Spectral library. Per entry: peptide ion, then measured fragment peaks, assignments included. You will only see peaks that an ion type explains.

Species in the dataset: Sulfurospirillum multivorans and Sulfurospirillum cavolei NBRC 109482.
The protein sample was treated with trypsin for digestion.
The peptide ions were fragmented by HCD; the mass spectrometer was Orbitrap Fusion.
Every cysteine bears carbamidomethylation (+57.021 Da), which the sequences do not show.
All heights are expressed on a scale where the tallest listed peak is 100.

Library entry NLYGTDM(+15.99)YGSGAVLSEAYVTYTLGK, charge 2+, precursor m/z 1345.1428
129.102 51 y1-H2O
130.086 19 y1-NH3
136.076 49 imm Y
147.113 48 y1
200.139 33 a2
204.134 44 y2
228.134 35 b2
317.218 45 y3
373.188 20 b3-H2O
391.198 47 b3
418.266 57 y4
581.330 49 y5
682.377 100 y6
781.446 48 y7
944.512 22 y8
974.391 25 b8
1015.544 25 y9
1231.623 56 y11
1443.771 23 y13
1571.837 38 y15
1715.881 28 y17
How sure: 98%

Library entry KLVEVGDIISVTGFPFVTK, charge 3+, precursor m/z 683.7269
120.081 64 imm F
129.102 32 y1-H2O
130.086 6 y1-NH3
147.113 15 y1
159.076 5 internal-TG
159.113 17 internal-SV-CO
173.128 13 internal-IS-CO
183.113 8 internal-IS-H2O
187.108 8 internal-SV
201.123 19 internal-IS
245.128 15 internal-FP
248.160 13 y2
270.145 6 internal-SVT-H2O
286.139 6 internal-EVG
288.155 7 internal-SVT
306.145 6 internal-TGF
341.254 5 b3
344.197 12 internal-PFV
347.229 10 y3
445.245 5 internal-PFVT
470.298 7 b4
518.806 5 b10-H2O(2+)
527.811 5 b10(2+)
569.366 10 b5
591.351 72 y5
738.419 20 y6
741.415 56 b7
795.441 71 y7
826.505 9 a8
836.488 7 b8-H2O
854.499 100 b8
896.489 90 y8
967.583 23 b9
995.557 19 y9
1036.604 39 b10-H2O
1054.615 21 b10
1064.577 6 y10-H2O
1082.589 38 y10
How sure: 99%

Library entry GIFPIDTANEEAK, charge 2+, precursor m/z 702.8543
120.081 49 imm F
129.102 27 y1-H2O
130.086 11 y1-NH3
143.118 28 a2
147.113 25 y1
171.113 24 b2
183.149 44 internal-PI-CO
211.144 20 internal-PI
217.133 9 internal-FP-CO
218.150 13 y2
245.128 9 internal-FP
318.181 10 b3
326.171 14 internal-PID
528.315 18 b5
544.268 93 y10(2+)
590.279 11 y5
617.802 36 y11(2+)
661.316 12 y6
762.364 28 y7
877.391 90 y8
990.475 43 y9
1087.527 100 y10
How sure: 99%

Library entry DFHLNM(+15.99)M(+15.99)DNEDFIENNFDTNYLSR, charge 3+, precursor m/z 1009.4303
110.071 40 imm H
120.081 100 imm F
136.076 59 imm Y
175.119 44 y1
200.139 17 internal-LN-CO
201.123 20 internal-LS
215.139 19 internal-IE-CO
216.098 14 internal-TN
228.134 14 internal-LN
229.093 14 internal-NN
243.134 19 internal-IE
244.093 21 internal-NE
262.151 33 y2
375.234 24 y3
400.161 22 b3
538.299 22 y4
627.291 17 b5
640.240 14 b10(2+)
652.341 24 y5
689.245 18 b11-NH3(2+)
697.755 17 b11(2+)
698.256 19 b11(2+)+i
753.389 50 y6
868.416 69 y7
1015.483 41 y8
1129.527 23 y9
1243.569 45 y10
1355.588 28 y11-NH3
1372.617 45 y11
1394.496 22 b11
How sure: 90%

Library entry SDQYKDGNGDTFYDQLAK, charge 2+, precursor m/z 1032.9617
101.071 18 imm Q
120.081 9 imm F
129.102 57 y1-H2O
130.086 14 y1-NH3
136.076 19 imm Y
147.113 34 y1
200.139 7 y2-H2O
203.066 20 b2
218.150 60 y2
244.093 19 internal-DQ
264.134 9 internal-QY-CO
292.129 6 internal-QY
292.165 31 internal-YK
313.114 7 b3-H2O
331.125 100 b3
331.234 33 y3
407.156 13 internal-DQY
441.282 8 y4-H2O
442.266 19 y4-NH3
459.293 52 y4
466.193 18 a4
494.188 43 b4
574.320 35 y5
622.284 7 b5
719.300 11 b6-H2O
737.311 47 b6
737.383 27 y6
786.371 40 y14(2+)
794.332 11 b7
803.818 6 b14(2+)
867.848 7 b15(2+)
867.902 27 y15(2+)
884.453 19 y7
908.375 17 b8
922.927 14 y16-H2O(2+)
923.423 34 y16-NH3(2+)
931.932 17 y16(2+)
932.434 25 y16(2+)+i
985.500 41 y8
1023.955 19 parent-H2O(2+)
1024.453 47 parent-NH3(2+)
1080.424 20 b10
1100.525 8 y9
1157.547 33 y10
1181.472 7 b11
1271.591 8 y11
1328.535 9 b12
1328.612 44 y12
1425.633 7 y13-H2O
1426.622 9 y13-NH3
1443.639 62 y13
1571.735 19 y14
1606.631 16 b14
How sure: 99%

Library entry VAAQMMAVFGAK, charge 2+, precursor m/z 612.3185
129.102 20 y1-H2O
130.086 5 y1-NH3
143.082 7 internal-AA
143.118 48 a2
147.113 11 y1
171.113 81 b2
200.103 36 internal-AQ
201.123 5 y2-NH3
218.150 4 y2
242.150 16 b3
271.140 15 internal-AAQ
275.171 20 y3
302.153 4 internal-MAV
331.144 7 internal-AQM
334.126 6 internal-MMA
370.209 9 b4
402.181 5 internal-AAQM
422.240 45 y4
433.194 4 internal-MMAV
501.250 4 b5
521.309 22 y5
592.346 39 y6
723.387 65 y7
854.428 100 y8
965.460 25 y9-NH3
982.487 28 y9
1036.499 3 y10-NH3
1053.524 44 y10
1124.561 17 y11
How sure: 99%